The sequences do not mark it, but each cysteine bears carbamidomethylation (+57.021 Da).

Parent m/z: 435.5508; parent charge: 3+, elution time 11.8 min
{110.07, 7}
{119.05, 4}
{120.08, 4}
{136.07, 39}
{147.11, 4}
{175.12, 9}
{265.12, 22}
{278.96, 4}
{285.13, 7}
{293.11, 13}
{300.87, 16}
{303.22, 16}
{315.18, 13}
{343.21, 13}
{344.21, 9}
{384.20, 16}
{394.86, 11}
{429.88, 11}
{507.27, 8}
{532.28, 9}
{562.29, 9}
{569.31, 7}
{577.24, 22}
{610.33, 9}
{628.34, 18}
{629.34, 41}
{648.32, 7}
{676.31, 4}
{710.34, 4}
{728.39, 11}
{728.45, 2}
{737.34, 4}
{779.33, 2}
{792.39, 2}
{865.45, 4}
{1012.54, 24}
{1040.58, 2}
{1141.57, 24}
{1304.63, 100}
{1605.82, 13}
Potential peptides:
  YEFHVPNDKR (very high, 99%)
Modifications: none; Elemental formula: C59H85N17O17; Calculated mass: 1303.6309 Da; Mass error: -0.3 ppm; Backbone bonds with an ion: 8 of 9; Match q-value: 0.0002; Observed mass: 1303.631 Da; Stretches of unproven order: N7-D8
Ions assigned: {"629.34": "y5", "136.07": "imm(Y)", "1012.54": "y8", "1141.57": "y9", "577.24": "b4", "265.12": "a2", "303.22": "y2", "384.20": "int(FHV)", "293.11": "b2", "315.18": "y5^2", "429.88": "precursor-17^3", "175.12": "y1", "532.28": "y4", "562.29": "y9-18^2", "110.07": "imm(H)", "120.08": "imm(F)", "676.31": "b5", "865.45": "y7"}

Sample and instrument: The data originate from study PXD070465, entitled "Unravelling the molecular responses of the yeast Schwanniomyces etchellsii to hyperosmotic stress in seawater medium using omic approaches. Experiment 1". Proteins were proteolysed with trypsin. Measurements were performed with TripleTOF 6600+ as the instrument.